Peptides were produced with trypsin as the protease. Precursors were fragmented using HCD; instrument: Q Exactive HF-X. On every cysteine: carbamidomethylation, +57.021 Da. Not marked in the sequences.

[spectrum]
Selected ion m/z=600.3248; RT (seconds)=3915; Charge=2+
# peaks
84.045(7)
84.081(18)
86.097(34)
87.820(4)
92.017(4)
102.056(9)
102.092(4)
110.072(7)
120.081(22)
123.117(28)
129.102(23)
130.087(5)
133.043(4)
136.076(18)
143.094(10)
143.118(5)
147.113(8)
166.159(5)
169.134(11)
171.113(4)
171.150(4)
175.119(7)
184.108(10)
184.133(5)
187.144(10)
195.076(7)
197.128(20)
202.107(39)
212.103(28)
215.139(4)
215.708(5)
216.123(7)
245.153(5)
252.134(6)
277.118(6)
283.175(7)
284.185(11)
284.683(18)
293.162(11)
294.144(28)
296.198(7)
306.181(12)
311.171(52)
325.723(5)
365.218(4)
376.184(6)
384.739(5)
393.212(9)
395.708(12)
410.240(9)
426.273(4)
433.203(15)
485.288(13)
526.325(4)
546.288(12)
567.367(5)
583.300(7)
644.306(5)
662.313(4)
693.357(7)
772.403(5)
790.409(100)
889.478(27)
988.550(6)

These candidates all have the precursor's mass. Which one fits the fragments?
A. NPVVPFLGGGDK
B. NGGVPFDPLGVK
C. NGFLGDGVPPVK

A. b and y ions with a match: 12 for A, 1 for B and 1 for C.

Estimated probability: 99%
Annotated peaks: 147.113 [y1], 376.184 [y4], 433.203 [y5], 546.288 [y6], 693.357 [y7], 790.409 [y8], 395.708 [y8++], 889.478 [y9], 988.550 [y10], 212.103 [b2], 311.171 [b3], 410.240 [b4], 129.102 [y1-H2O], 130.087 [y1-NH3], 772.403 [y8-H2O], 195.076 [b2-NH3], 293.162 [b3-H2O], 294.144 [b3-NH3], 393.212 [b4-NH3], 184.108 [a2], 283.175 [a3], 143.118 [int. LG-CO], 169.134 [int. PV-CO], 171.113 [int. LG], 197.128 [int. PV], 296.198 [int. PVV], 84.081 [imm. K-NH3], 86.097 [imm. L/I], 120.081 [imm. F]